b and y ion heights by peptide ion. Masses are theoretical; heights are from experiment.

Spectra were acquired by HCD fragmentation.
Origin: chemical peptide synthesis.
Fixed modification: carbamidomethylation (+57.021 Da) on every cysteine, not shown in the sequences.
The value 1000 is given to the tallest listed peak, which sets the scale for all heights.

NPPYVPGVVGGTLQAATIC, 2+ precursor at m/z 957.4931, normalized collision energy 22
179.0485 <430> <y(1)>
212.1030 <30> <b(2)>
292.1326 <410> <y(2)>
393.1802 <190> <y(3)>
464.2173 <70> <y(4)>
472.2191 <150> <b(4)>
535.2545 <110> <y(5)>
571.2875 <1000> <b(5)>
663.3130 <90> <y(6)>
668.3402 <30> <b(6)>
824.4301 <310> <b(8)>
923.4985 <370> <b(9)>
980.5200 <40> <b(10)>
991.4877 <120> <y(10)>
1090.5562 <100> <y(11)>
1138.5891 <70> <b(12)>
1251.6732 <120> <b(13)>
1343.6987 <410> <y(14)>
1379.7318 <120> <b(14)>
1442.7672 <40> <y(15)>
1450.7689 <80> <b(15)>
1521.8060 <170> <b(16)>
1622.8536 <150> <b(17)>

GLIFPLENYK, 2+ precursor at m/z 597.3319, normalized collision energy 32
147.1128 <20> <y(1)>
171.1128 <170> <b(2)>
284.1969 <400> <b(3)>
310.1761 <30> <y(2)>
382.2029 <320> <y(6)++>
424.2191 <100> <y(3)>
431.2653 <20> <b(4)>
455.7371 <100> <y(7)++>
553.2617 <110> <y(4)>
666.3457 <90> <y(5)>
763.3985 <1000> <y(6)>
910.4669 <480> <y(7)>
1023.5510 <70> <y(8)>

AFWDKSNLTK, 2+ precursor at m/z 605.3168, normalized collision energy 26
147.1128 <200> <y(1)>
219.1128 <267> <b(2)>
248.1605 <200> <y(2)>
496.2640 <1000> <y(8)++>
562.3195 <133> <y(5)>
569.7982 <400> <y(9)++>
690.4145 <200> <y(6)>
805.4414 <400> <y(7)>
962.4730 <67> <b(8)>
991.5208 <600> <y(8)>
1063.5208 <67> <b(9)>

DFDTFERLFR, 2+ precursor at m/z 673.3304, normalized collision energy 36
175.1190 <370> <y(1)>
263.1026 <240> <b(2)>
322.1874 <70> <y(2)>
360.7112 <20> <y(5)++>
378.1296 <130> <b(3)>
434.2454 <40> <y(6)++>
435.2714 <120> <y(3)>
479.1772 <60> <b(4)>
484.7693 <1000> <y(7)++>
542.2827 <90> <y(8)++>
591.3726 <30> <y(4)>
615.8170 <710> <y(9)++>
720.4152 <10> <y(5)>
911.3893 <60> <b(7)>
968.5312 <10> <y(7)>
1024.4734 <50> <b(8)>
1083.5582 <10> <y(8)>
1171.5419 <50> <b(9)>

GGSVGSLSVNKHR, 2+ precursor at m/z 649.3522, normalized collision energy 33
175.1190 <261> <y(1)>
202.0822 <261> <b(3)>
301.1506 <65> <b(4)>
312.1779 <304> <y(2)>
358.1721 <22> <b(5)>
370.7117 <22> <y(6)++>
427.2538 <43> <y(7)++>
440.2728 <87> <y(3)>
445.2041 <22> <b(6)>
470.7698 <130> <y(8)++>
499.2805 <370> <y(9)++>
548.8147 <217> <y(10)++>
554.3157 <217> <y(4)>
558.2882 <43> <b(7)>
592.3307 <130> <y(11)++>
620.8415 <43> <y(12)++>
653.3842 <196> <y(5)>
740.4162 <674> <y(6)>
853.5002 <304> <y(7)>
940.5323 <283> <y(8)>
997.5538 <1000> <y(9)>
1096.6222 <43> <y(10)>